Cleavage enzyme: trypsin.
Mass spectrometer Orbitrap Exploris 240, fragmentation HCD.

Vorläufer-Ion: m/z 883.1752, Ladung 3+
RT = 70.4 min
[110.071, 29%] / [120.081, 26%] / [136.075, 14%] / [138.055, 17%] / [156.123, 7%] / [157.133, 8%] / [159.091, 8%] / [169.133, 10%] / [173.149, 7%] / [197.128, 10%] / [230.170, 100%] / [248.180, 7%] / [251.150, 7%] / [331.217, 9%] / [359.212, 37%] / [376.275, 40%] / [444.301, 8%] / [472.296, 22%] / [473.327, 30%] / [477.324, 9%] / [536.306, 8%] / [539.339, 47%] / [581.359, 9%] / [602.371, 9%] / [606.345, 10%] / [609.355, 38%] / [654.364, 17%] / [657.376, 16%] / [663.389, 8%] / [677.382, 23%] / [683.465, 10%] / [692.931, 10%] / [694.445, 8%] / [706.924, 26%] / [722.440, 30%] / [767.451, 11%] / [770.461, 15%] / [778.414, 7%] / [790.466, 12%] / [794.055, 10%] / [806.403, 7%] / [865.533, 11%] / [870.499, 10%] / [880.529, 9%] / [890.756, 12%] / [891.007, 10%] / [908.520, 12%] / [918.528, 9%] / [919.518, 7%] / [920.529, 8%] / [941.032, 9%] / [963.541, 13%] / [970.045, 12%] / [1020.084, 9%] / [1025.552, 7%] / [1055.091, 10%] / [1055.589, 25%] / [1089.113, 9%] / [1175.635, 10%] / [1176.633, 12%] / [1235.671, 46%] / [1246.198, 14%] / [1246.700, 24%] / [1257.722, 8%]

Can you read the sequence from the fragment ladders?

Taking the precursor at m/z 883.1752 with its charge of 3+, we get a neutral mass of 2646.504 Da.

Here is the y series, read from the C-terminus and starting from water plus a proton (19.018):
y1 376.275: +357.257 = K(+229.16)
y2 539.339: +163.064 = Y
y3 654.364: +115.025 = D
y4 767.451: +113.087 = L/I
y5 880.529: +113.078 = L/I
y? 1235.671: +355.142 = a stretch of undetermined residues
Subtracting the last y ion from MH+: 1411.84 = a stretch of undetermined residues

b series | from N-terminus | start H+ (1.007):
b1 359.212: +358.205 = E with the terminal +229.16
b2 472.296: +113.084 = L/I
b3 609.355: +137.059 = H
b4 722.440: +113.085 = L/I
b5 908.520: +186.080 = W
b6 1055.589: +147.069 = F

Joining the ladders at b 1055.589 and y 1235.671: 357.26 = K(+229.16)

So far the sequence reads (+229.16)-ELHLWFK(+229.16){355.142}LLDYK(+229.16), with masses in place of the unread parts. Read L as L or I.

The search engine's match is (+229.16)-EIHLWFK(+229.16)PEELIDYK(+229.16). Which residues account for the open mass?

PEE accounts for the 355.142 gap (calc. 355.138).
The whole peptide comes to 2646.503 Da, against 2646.504 measured.

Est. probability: 0.99
Matched peaks: 230.170 -> intact tag; 539.339 -> y2; 1235.671 -> y8; 376.275 -> y1; 609.355 -> b3; 359.212 -> b1; 722.440 -> b4; 110.071 -> immonium H; 706.924 -> b7^2; 120.081 -> immonium F; 1055.589 -> b6; 472.296 -> b2; 654.364 -> y3; 136.075 -> immonium Y; 963.541 -> y11^2; 908.520 -> b5; 767.451 -> y4; 870.499 -> y10^2; 1055.091 -> b13^2; 880.529 -> y5; 1020.084 -> y12^2; 581.359 -> a3; 941.032 -> b11^2; 331.217 -> a1; 444.301 -> a2; 694.445 -> a4; 159.091 -> immonium W; 251.150 -> internal-IH